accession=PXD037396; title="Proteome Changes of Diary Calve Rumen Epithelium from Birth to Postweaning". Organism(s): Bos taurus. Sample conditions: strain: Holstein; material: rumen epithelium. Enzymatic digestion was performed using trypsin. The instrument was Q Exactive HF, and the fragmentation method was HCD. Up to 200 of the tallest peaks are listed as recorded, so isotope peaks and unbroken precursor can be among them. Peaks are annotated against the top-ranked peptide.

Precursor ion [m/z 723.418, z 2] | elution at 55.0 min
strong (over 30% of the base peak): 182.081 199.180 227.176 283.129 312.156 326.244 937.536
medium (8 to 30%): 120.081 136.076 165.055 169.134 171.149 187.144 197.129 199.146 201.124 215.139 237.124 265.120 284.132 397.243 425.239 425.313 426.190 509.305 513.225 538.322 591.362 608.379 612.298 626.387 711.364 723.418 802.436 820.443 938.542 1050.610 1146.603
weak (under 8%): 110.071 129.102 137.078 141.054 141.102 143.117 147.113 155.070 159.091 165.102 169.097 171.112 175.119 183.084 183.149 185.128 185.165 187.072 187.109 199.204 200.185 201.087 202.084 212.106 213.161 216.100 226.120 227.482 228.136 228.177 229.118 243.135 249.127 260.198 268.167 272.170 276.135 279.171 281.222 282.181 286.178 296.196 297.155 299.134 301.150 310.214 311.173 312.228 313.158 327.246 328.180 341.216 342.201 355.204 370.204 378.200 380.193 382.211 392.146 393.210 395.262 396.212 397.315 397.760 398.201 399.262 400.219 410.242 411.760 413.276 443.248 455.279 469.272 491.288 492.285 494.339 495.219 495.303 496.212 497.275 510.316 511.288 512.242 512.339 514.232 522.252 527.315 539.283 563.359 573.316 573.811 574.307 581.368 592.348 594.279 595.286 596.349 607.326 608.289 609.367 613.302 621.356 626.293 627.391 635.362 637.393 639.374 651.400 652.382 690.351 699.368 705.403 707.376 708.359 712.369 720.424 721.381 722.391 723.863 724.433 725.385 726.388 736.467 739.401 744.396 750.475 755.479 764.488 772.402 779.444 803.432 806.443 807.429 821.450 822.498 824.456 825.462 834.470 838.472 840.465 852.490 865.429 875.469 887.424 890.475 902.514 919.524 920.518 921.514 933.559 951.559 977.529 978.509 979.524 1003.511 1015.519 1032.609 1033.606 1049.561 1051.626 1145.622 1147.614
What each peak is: 182.081 y1 +Y, 283.129 y2 +T, 396.212 y3 +L, 820.443 y7, 227.176 b2 +LL, 326.244 b3 +V, 425.313 b4 +V, 512.339 b5 +S, 626.387 b6 +N, 937.536 b9 +PVD, 1050.610 b10 +I, 265.120 y2-H2O, 378.200 y3-H2O, 491.288 y4-H2O, 802.436 y7-H2O, 1003.511 y9-H2O, 494.339 b5-H2O, 608.379 b6-H2O, 609.367 b6-NH3, 919.524 b9-H2O, 920.518 b9-NH3, 1032.609 b10-H2O, 199.180 a2, 397.315 a4, 723.418 prec²⁺, 169.097 internal-VS-H2O, 169.134 internal-PV-CO, 171.149 internal-VV-CO, 185.165 internal-LV-CO, 187.109 internal-VS, 187.144 internal-LT-CO, 197.129 internal-PV, 199.146 internal-VV, 201.124 internal-DI-CO, 202.084 internal-SN, 213.161 internal-LV, 215.139 internal-LT, 229.118 internal-DI, 268.167 internal-VVS-H2O, 286.178 internal-VVS, 299.134 internal-SNP, 301.150 internal-VSN, 311.173 internal-NPV, 312.156 internal-PVD, 312.228 internal-LVV, 342.201 internal-DIL, 398.201 internal-VSNP, 399.262 internal-LVVS, 400.219 internal-VVSN, 425.239 internal-PVDI, 443.248 internal-DILT, 538.322 internal-PVDIL, 639.374 internal-PVDILT, 136.076 imm. Y, 137.078 imm. Y 13C, 183.084 y1 13C, 200.185 a2 13C, 228.177 b2 13C, 284.132 y2 13C, 313.158 internal-PVD 13C, 327.246 b3 13C, 627.391 b6 13C, 803.432 y7-H2O 13C, 821.450 y7 13C, 921.514 b9-NH3 13C, 938.542 b9 13C, 1033.606 b10-H2O 13C
Leading candidate: LLVVSNPVDILTY
Match confidence: 70%
Other possibilities: IIVVSNPVDILTY (30%)
The I/L forms fit the peaks equally well.
Neutral mass: 1444.821 Da